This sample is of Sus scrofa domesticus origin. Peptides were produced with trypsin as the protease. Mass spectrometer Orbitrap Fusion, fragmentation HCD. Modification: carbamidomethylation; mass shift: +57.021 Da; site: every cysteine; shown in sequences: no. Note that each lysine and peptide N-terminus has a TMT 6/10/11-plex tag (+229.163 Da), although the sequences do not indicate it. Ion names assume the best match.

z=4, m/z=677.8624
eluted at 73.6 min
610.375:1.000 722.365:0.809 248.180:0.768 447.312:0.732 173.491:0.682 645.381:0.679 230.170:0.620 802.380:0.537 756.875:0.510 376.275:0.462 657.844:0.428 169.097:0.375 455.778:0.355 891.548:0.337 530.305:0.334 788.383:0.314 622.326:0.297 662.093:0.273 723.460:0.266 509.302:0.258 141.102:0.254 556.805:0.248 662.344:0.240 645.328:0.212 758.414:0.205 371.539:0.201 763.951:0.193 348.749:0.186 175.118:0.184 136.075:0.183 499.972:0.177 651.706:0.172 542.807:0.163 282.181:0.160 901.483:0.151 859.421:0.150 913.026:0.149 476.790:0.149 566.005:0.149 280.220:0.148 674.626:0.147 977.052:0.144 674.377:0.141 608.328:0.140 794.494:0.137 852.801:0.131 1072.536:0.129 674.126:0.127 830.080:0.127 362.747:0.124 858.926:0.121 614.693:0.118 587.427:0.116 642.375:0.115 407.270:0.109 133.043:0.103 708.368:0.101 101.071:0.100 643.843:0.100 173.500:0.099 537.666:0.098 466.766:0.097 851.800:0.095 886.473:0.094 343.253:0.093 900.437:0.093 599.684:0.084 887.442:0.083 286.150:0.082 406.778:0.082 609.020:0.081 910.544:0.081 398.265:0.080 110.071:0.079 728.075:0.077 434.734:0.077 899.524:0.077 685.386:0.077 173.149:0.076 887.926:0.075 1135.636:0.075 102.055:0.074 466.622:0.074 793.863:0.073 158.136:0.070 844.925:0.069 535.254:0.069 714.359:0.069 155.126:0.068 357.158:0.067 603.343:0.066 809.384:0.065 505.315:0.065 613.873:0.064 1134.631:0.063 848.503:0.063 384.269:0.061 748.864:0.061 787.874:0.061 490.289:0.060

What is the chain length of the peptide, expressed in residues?
Number of residues: 17.

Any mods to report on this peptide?
No, nothing to report.

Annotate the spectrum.
mz,ion
376.275,y1
447.312,y2
610.375,y3
723.460,y4
794.494,y5
891.548,y6
587.427,b1
362.747,b2^2
476.790,b4^2
556.805,b5^2
371.539,b5^3
622.326,b6^2
657.844,b7^2
722.365,b8^2
802.380,b9^2
535.254,b9^3
858.926,b10^2
793.863,b9-NH3^2
900.437,b11-H2O^2
282.181,internal PAI
102.055,imm(E)
110.071,imm(H)
133.043,imm(C(cam))
136.075,imm(Y)
230.170,cleaved tag
859.421,b10^2+i

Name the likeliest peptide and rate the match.
KHNNCMAECLTPAIYAK
Match probability: 0.99

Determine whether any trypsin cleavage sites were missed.
Uncut after K1; total 1.